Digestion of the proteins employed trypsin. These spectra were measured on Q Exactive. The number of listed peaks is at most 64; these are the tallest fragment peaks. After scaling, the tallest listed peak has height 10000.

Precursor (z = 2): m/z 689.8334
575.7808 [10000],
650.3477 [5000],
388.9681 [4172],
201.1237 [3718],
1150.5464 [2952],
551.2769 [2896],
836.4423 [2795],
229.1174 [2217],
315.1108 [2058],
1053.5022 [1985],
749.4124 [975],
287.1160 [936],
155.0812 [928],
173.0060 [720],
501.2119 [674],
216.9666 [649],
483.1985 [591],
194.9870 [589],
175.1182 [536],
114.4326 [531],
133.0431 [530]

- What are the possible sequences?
  VEPGC(+57.02)SVVSTSTR [confident]

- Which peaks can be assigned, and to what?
  y1 (175.1182), y5 (551.2769), y6 (650.3477), y7 (749.4124), y8 (836.4423), y10 (1053.5022), y11 (1150.5464), y11++ (575.7808), b2 (229.1174), a2 (201.1237), int(PG) (155.0812), int(PGC(+57.02)) (315.1108), int(PGC(+57.02)SV) (501.2119), Imm-C(cam) (133.0431)

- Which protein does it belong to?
  Aconitate hydratase B (acnB, B8C3V9, Thalassiosira pseudonana), residues 778 to 790.

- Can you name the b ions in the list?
  b2.

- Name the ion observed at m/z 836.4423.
  At m/z 836.4423 the ion is y8, which denotes the last 8 residues (SVVSTSTR), charge 1+.